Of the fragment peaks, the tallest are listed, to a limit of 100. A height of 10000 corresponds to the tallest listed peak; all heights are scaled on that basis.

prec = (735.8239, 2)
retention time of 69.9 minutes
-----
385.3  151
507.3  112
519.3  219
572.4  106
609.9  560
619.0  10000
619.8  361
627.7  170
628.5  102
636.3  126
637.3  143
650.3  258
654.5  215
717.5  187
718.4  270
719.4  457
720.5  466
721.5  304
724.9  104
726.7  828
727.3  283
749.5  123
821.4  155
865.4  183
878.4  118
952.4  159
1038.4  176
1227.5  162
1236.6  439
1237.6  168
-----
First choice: YAPSC[Propionamide]EVMGSMPK
P(correct): 70%
Close rivals: anything else (30%)
Measured neutral mass: 1469.633 Da
Peak identities:
mz,ion
619.0,y11²⁺
726.7,p-H2O²⁺
609.9,y11-H2O²⁺
1236.6,y11
650.3,y6
519.3,y5
654.5,y12²⁺
1237.6,y11 13C
821.4,b7

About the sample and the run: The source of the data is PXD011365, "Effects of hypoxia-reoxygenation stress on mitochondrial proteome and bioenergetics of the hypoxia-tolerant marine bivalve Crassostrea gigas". The biological source of the sample is Magallana gigas. Experimental condition: material: gill mitochondria; extract: phosphoprotein-enriched mitochondrial proteins. Proteins were subjected to digestion with trypsin. Fragment ions were generated by CID. MS2 resolution: low (0.5 m/z tolerance).